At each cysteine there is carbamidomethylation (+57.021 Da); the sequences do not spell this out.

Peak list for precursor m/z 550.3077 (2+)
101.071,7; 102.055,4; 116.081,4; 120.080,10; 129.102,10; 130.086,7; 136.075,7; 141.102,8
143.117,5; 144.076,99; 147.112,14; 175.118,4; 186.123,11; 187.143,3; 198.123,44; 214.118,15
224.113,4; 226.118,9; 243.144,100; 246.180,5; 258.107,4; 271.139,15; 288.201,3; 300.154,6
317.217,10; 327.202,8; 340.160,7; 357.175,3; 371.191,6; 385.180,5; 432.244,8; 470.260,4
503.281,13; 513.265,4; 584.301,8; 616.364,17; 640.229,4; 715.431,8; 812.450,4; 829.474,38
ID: QAANVRERR
Est. probability: 95%
Modified residues: none; Elemental formula: C43H78N20O14; Calculated monoisotopic mass: 1098.6006 Da; Bond coverage: 4 of 8; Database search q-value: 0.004; Organism: Homo sapiens; Observed mass: 1098.601 Da
Matched peaks:
175.118 y1
616.364 y4
715.431 y5
829.474 y6
271.139 b3
385.180 b4
812.450 y6-17
101.071 a1
243.144 a3
102.055 E immonium

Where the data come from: Cleavage enzyme: trypsin. Measured on Q Exactive HF (HCD).